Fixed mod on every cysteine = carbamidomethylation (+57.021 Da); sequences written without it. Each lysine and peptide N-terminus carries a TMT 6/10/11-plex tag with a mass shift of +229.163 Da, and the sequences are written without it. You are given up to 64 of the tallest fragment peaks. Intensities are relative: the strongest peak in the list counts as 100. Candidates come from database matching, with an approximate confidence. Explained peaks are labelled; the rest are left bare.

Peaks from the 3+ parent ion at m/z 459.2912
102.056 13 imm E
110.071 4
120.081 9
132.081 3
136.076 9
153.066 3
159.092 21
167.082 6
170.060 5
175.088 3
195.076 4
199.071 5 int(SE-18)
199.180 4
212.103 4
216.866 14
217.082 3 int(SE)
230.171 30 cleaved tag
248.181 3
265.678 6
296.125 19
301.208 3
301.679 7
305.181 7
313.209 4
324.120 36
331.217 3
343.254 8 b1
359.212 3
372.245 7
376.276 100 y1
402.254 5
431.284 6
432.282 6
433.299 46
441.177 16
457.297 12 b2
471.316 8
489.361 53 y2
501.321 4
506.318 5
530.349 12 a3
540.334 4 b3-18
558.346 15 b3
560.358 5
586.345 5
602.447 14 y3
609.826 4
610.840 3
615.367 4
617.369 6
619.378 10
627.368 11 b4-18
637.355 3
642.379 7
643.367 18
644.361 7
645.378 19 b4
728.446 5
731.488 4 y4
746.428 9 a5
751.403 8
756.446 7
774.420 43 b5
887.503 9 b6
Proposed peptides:
* LNTSELIK: secure
Modified residues: only the fixed ones
Formula: C56[13C]8H112N12[15N]2O18
Monoisotopic mass: 1374.8488 Da
Cleavages seen: 7 of 7
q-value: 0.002
Protein: H(+)/Cl(-) exchange transporter 3 (Clcn3, P51792)
Taxon: Rattus norvegicus

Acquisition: Sample species: Rattus norvegicus. Experimental condition: material: adenohypophysis; multiplexed conditions: negative control and GnRH (gonadorelin) treated. Enzyme used for proteolysis: trypsin. Instrument and fragmentation method: Q Exactive HF, HCD.